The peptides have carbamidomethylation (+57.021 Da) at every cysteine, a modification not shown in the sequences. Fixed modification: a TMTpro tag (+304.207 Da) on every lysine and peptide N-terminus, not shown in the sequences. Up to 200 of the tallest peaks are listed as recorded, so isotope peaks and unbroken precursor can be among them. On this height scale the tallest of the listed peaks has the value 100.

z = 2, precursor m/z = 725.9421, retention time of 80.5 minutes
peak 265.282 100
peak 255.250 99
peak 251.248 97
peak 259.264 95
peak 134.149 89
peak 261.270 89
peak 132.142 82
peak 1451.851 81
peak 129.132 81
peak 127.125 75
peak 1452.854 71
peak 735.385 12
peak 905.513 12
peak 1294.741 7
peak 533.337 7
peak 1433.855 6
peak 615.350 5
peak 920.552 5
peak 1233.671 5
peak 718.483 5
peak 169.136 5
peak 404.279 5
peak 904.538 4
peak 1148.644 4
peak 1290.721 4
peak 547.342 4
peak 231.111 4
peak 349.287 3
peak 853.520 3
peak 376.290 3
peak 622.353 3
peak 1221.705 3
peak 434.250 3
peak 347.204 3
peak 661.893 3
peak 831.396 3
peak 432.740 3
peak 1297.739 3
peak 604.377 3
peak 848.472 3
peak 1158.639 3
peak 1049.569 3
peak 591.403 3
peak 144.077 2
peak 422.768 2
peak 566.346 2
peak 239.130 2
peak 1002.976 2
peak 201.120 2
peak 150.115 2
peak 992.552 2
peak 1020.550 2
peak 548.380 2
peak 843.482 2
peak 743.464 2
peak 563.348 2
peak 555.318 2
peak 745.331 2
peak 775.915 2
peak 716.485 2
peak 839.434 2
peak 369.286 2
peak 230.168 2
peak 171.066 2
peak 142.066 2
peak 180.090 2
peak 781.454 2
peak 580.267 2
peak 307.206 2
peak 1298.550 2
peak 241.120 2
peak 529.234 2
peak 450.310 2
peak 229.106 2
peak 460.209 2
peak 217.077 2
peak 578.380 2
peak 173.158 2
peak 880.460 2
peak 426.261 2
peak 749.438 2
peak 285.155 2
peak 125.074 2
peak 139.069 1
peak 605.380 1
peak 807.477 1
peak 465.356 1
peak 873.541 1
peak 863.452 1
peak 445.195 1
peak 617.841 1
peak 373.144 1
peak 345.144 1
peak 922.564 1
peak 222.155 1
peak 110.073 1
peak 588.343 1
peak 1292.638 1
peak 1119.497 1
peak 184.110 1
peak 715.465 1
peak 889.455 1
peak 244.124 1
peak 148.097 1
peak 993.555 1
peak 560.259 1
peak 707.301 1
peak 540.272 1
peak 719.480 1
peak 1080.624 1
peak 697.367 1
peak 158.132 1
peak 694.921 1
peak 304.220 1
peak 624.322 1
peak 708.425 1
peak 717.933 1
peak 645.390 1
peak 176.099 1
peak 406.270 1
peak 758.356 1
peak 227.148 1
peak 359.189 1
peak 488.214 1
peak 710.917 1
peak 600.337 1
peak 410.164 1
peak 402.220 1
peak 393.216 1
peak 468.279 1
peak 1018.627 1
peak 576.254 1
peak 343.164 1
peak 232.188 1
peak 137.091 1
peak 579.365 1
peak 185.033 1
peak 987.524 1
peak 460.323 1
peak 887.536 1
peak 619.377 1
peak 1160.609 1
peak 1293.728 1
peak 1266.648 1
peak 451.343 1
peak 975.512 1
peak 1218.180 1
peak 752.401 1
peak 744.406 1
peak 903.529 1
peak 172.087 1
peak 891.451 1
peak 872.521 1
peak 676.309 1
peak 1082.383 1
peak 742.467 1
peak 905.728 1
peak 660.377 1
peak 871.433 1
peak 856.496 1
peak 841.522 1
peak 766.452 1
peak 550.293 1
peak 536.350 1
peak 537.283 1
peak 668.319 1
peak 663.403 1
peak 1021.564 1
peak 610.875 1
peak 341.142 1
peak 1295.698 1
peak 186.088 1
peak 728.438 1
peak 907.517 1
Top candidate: EIPVEQK
Confidence: 0.90
Modified residues: only the fixed ones
Chemical formula: C53[13C]14H113N11[15N]4O19
Theoretical neutral mass: 1449.8688 Da
Matched intensity: 28%
Backbone bonds with an ion: 5 of 6
Observed mass: 1449.870 Da
Interpreted peaks:
m/z 579.37: y2
m/z 708.43: y3
m/z 807.48: y4
m/z 904.54: y5
m/z 434.25: b1
m/z 547.34: b2
m/z 743.46: b4
m/z 715.47: a4
m/z 127.13: reporter ion
m/z 129.13: reporter ion
m/z 132.14: reporter ion
m/z 134.15: reporter ion

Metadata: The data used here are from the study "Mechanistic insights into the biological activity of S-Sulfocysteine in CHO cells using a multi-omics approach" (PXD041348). The sample was taken from Cricetulus griseus. Experimental condition: run type: fraction series; strain: CHO-K1 GS; material: cells; extract: tryptic peptides, high pH reversed-phase fraction; fraction: fraction 2. The digestion used trypsin. Instrument = timsTOF Pro.